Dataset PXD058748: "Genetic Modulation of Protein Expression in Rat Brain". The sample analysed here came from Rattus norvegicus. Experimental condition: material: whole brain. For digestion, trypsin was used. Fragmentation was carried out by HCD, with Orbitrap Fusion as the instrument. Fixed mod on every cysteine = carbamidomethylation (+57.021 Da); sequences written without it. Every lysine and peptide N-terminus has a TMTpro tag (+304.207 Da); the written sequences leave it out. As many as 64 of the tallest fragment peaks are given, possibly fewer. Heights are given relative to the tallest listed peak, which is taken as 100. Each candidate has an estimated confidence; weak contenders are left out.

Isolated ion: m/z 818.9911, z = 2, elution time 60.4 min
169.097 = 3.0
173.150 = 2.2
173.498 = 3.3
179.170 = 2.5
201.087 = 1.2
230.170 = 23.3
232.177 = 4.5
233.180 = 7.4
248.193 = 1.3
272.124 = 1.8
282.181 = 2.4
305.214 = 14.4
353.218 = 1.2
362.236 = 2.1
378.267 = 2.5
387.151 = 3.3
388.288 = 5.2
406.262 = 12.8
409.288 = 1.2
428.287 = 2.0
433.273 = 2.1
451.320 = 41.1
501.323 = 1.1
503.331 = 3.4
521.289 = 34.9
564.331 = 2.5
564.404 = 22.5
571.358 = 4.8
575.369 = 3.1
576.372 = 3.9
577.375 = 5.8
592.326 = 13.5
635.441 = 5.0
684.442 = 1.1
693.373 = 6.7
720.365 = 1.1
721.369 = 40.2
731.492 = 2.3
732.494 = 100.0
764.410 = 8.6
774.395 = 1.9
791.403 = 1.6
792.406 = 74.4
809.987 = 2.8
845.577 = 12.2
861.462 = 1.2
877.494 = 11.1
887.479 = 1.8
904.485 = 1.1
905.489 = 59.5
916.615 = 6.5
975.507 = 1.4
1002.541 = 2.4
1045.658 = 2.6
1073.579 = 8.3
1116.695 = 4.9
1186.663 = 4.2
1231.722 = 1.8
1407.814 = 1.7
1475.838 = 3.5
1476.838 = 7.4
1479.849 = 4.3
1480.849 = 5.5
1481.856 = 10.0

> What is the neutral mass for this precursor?
Evaluating 2 × (m/z − 1.00728) gives 1635.968 Da.

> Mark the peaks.
451.320 [y1 +K], 564.404 [y2 +L], 635.441 [y3 +A], 732.494 [y4 +P], 845.577 [y5 +L], 916.615 [y6 +A], 1045.658 [y7 +E], 1116.695 [y8 +A], 1231.722 [y9 +D], 406.262 [b1 +T], 521.289 [b2 +D], 592.326 [b3 +A], 721.369 [b4 +E], 792.406 [b5 +A], 905.489 [b6 +L], 1002.541 [b7 +P], 1073.579 [b8 +A], 1186.663 [b9 +L], 774.395 [b5-18], 887.479 [b6-18], 378.267 [a1], 564.331 [a3], 693.373 [a4], 764.410 [a5], 877.494 [a6], 809.987 [precursor-18^2+], 169.097 [internal PA], 201.087 [internal AE], 272.124 [internal AEA], 282.181 [internal ALP], 353.218 [internal ALPA], 387.151 [internal DAEA], 305.214 [whole tag]

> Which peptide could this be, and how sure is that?
TDAEALPALK
Estimated probability: 0.99
Could also be: none

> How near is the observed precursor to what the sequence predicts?
Theoretical m/z = 818.9919, thus error = -1.0 ppm.

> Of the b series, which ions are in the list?
b1, b2, b3, b4, b5, b6, b7, b8 and b9.